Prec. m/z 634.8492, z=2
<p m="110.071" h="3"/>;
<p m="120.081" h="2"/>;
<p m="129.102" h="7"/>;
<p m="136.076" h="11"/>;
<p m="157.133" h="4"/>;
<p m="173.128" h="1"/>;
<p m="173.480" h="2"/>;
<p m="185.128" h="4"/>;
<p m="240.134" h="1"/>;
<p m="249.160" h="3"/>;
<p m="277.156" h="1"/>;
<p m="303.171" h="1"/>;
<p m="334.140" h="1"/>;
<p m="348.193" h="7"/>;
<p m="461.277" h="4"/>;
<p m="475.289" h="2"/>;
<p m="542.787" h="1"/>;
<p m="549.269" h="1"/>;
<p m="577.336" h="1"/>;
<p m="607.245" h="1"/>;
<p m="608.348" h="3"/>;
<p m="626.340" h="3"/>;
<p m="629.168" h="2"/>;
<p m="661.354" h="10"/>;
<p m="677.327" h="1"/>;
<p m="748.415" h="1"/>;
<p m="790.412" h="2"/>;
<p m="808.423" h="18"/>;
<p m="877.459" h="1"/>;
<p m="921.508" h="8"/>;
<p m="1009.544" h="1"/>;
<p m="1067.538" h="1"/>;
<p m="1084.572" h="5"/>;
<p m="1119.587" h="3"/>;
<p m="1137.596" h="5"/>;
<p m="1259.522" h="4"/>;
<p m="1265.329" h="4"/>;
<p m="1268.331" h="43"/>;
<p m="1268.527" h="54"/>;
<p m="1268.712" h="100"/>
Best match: ALYIFGEKSQL, 0.99
Modified residues: none; Formula: C60H93N13O17; Explained intensity: 29%; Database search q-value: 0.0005; Source protein: Myotubularin-related protein 13 (SBF2, Q86WG5); Residues: 1315-1325; Species: Homo sapiens; Neutral mass: 1267.684 Da
Identified fragments: imm. F 120.081, imm. Y 136.076, a2 157.133, b2 185.128, int. FGE 334.140, b3 348.193, b4 461.277, y4 475.289, y9++ 542.787, b5 608.348, parent-NH3++ 626.340, y6 661.354, y7-H2O 790.412, y7 808.423, y8 921.508, b9 1009.544, y9-NH3 1067.538, y9 1084.572, b10-H2O 1119.587, b10 1137.596

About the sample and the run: Sample: Homo sapiens. Experimental condition: run type: fraction series; strain: SK-N-MC expressing HLA-A*02:01; material: cells; health: Ewing sarcoma; treatment: untreated; extract: HLA class I peptides (bb7.2 immunoprecipitation); fraction: 9. Proteolytic digestion was not part of the sample preparation. The instrument used was Orbitrap Fusion.